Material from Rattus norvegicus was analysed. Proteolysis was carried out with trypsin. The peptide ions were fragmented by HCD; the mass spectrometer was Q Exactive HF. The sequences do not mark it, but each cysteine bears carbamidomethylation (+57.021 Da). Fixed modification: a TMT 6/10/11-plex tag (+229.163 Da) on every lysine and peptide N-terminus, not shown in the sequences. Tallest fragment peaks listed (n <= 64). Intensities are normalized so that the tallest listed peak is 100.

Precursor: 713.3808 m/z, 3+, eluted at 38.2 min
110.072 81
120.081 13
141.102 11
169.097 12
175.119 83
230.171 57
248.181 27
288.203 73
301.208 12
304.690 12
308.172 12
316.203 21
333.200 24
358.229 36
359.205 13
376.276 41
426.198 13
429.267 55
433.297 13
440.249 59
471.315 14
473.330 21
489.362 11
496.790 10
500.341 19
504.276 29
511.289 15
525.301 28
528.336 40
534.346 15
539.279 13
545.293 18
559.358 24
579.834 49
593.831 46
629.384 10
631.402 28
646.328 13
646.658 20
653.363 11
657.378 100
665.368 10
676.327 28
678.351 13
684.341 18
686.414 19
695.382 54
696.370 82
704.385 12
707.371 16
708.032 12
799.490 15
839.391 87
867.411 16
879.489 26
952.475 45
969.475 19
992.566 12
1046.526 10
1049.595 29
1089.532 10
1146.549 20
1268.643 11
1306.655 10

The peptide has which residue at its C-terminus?
Arginine, R.

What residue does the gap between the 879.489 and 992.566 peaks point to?
Gap of 113.077 observed, consistent with residue mass 113.084 for leucine or isoleucine (L/I).

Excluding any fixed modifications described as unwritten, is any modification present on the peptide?
No, none.

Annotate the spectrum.
110.072 -> immonium H, 175.119 -> y1, 230.171 -> intact tag, 301.208 -> b1, 304.690 -> b4 2+, 308.172 -> internal-LGH, 333.200 -> b5 2+, 440.249 -> b7 2+, 471.315 -> b3, 496.790 -> b8 2+, 504.276 -> y4, 525.301 -> b9 2+, 593.831 -> b10 2+, 676.327 -> y6, 707.371 -> prec-H2O 3+, 839.391 -> y7, 879.489 -> b7, 952.475 -> y8, 992.566 -> b8, 1049.595 -> b9, 1089.532 -> y9, 1146.549 -> y10

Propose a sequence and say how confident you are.
ALGHGVDLGHIYGDSLER - confident

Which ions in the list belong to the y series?
y1, y4, y6, y7, y8, y9 and y10.